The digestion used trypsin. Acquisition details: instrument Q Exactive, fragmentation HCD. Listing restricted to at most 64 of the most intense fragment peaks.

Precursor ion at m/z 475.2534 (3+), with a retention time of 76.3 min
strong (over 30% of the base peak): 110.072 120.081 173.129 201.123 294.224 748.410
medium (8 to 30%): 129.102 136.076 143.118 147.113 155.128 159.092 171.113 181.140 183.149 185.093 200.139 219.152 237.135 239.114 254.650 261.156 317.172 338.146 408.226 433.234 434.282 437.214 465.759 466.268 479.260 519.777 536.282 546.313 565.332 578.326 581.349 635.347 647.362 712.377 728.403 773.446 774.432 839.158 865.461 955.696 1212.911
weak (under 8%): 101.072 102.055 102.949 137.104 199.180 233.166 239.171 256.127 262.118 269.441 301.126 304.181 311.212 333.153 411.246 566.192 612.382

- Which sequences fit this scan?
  {"LSWATHYVGDLR[Label:13C(6)]": "99%"}

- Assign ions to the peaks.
  173.129  a(2)
294.224  y(2)
110.072  Imm-H
201.123  b(2)
181.140  y(1)
728.403  y(6)
159.092  Imm-W
136.076  Imm-Y
565.332  y(5)
865.461  y(7)
712.377  precursor++
433.234  y(7)++
466.268  y(4)

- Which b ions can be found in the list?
  b2.

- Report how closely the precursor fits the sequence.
  Calculated m/z 475.2523 implies an error of +2.3 ppm.

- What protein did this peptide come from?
  FAD-dependent oxidoreductase domain-containing protein 2 (FOXRED2, Q8IWF2), residues 249 to 260.

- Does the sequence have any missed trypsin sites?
  Missed sites: 0.